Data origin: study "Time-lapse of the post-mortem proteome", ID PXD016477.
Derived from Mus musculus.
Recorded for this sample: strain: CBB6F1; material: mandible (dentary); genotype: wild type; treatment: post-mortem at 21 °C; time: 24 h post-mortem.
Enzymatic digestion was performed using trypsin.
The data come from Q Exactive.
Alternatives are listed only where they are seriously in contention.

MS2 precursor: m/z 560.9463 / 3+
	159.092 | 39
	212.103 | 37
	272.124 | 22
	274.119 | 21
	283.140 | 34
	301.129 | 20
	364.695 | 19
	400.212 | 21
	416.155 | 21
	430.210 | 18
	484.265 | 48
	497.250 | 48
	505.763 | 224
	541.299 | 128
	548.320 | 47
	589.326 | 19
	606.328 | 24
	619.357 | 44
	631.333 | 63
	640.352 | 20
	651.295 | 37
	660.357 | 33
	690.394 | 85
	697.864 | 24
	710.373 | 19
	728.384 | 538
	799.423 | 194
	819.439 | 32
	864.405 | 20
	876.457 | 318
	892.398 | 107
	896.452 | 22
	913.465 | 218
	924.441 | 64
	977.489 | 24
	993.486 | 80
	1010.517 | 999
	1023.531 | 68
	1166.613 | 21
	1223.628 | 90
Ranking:
#1 VGDWGGVPNAPFHTAR, probability 0.99
PTMs: none
Molecular formula: C76H109N23O21
Precursor error: +0.1 ppm
Backbone bonds with an ion: 9 of 15
Protein: Tartrate-resistant acid phosphatase type 5 (Acp5, Q05117)
Location: 33-48
Peptide ends: one end was not made by the enzyme
Residues the ladder does not order: V1-D3, G6-V7, H13-R16
Fragment assignments:
y(4): 484.27
y(5): 631.33
y(6): 728.38
y(6)++: 364.70
y(7): 799.42
y(7)++: 400.21
y(8): 913.47
y(9): 1010.52
y(9)++: 505.76
y(11): 1166.61
y(12): 1223.63
b(3): 272.12
y(6)-H2O: 710.37
y(9)-NH3: 993.49
y(9)-NH3++: 497.25
b(9)-H2O: 864.41
internal PN: 212.10
internal PNA: 283.14
internal WGG: 301.13
internal GDWG: 416.16
internal NAPF: 430.21
W immonium: 159.09